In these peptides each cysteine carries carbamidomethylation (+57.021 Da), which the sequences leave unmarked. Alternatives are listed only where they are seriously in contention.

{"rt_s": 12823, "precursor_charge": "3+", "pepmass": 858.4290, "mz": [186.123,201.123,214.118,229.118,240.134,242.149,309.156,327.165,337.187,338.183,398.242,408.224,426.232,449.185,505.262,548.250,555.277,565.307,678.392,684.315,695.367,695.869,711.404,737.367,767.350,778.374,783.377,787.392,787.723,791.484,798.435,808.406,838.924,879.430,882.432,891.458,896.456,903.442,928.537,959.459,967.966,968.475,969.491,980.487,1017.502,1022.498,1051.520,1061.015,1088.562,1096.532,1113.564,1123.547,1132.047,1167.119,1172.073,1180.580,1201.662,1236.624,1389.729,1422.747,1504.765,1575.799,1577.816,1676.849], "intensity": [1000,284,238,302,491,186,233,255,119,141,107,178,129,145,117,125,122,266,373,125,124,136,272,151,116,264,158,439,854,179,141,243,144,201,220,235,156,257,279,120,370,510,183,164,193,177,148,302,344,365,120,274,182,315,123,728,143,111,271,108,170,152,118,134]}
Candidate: NVPAASVEETADSTLCHILNLYR (0.99)
Modified residues: only the fixed ones; Formula: C110H177N31O38S; Intensity explained: 66%; Cleavages seen: 18 of 22; Species: Homo sapiens
Assignments: 338.183: y2, 565.307: y4, 678.392: y5, 791.484: y6, 928.537: y7, 1088.562: y8, 1201.662: y9, 1389.729: y11, 695.367: y11(2+), 1504.765: y12, 1575.799: y13, 1676.849: y14, 838.924: y14(2+), 903.442: y15(2+), 967.966: y16(2+), 1017.502: y17(2+), 1061.015: y18(2+), 1096.532: y19(2+), 1132.047: y20(2+), 1180.580: y21(2+), 787.392: y21(3+), 214.118: b2, 959.459: y16-17(2+), 1123.547: y20-17(2+), 1172.073: y21-17(2+), 879.430: b9-18, 1051.520: b11-18, 186.123: a2, 240.134: internal PAA, 327.165: internal PAAS, 426.232: internal PAASV, 555.277: internal PAASVE, 695.869: y11(2+) 13C, 787.723: y21(3+) 13C, 968.475: y16(2+) 13C
Likely co-fragmented peptide: VEEEDDAEHVLALTMLCLTEGAK, 3+, precursor 858.41. Ions: 229.118: b2, 505.262: y5, 778.374: y7, 891.458: y8, 1022.498: y9, 1236.624: y11

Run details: Taxonomy: Homo sapiens. The sample: strain: LoVo. Fragmentation | HCD.